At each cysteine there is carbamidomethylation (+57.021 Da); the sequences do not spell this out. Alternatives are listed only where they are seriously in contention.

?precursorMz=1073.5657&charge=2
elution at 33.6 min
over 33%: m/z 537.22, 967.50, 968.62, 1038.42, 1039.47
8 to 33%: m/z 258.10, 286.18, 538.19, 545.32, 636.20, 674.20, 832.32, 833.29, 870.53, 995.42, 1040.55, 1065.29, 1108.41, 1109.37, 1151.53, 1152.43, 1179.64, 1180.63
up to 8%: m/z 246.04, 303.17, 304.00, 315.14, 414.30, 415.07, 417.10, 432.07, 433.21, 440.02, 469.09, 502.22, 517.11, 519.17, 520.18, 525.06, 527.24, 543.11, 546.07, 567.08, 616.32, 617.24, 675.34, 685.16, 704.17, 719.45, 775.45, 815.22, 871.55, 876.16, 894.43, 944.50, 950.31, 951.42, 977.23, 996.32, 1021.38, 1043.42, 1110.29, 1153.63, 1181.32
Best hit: KMTALESAYIAPPHVPHGAR, 0.99
Elemental formula: C96H152N28O26S; Share of listed intensity explained: 67%; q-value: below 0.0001; Protein match: H2HPP isomerase (bacB, P39639); Residues: 75-94; Organism: Bacillus subtilis; Residues the ladder does not order: K1-A4, S7-A8, P13-H14, A19-R20
Assigned peaks:
- y2, 246.04
- y3-NH3, 286.18
- y3, 303.17
- b4-H2O, 414.30
- b4-NH3, 415.07
- b4, 432.07
- y4, 440.02
- a5, 517.11
- y5-H2O, 519.17
- b5-H2O, 527.24
- y5, 537.22
- y5 iso1, 538.19
- b5, 545.32
- y6, 636.20
- b6, 674.20
- b6 iso1, 675.34
- b8-NH3, 815.22
- b8, 832.32
- y8, 870.53
- y8 iso1, 871.55
- y9, 967.50
- y9 iso1, 968.62
- b9, 995.42
- b9 iso1, 996.32
- y10-NH3, 1021.38
- y10, 1038.42
- prec-NH3^2+, 1065.29
- b10, 1108.41
- y11, 1151.53
- b11, 1179.64

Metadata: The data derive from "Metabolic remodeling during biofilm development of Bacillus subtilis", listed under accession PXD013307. The biological source of the sample is Bacillus subtilis subsp. subtilis NCIB 3610 = ATCC 6051 = DSM 10. Sample conditions: strain: NCIB 3610; material: pellicle biofilm cells; time: 32 h. The proteins had been digested by trypsin. Acquired with HCD fragmentation. MS2 resolution: low (0.5 m/z tolerance).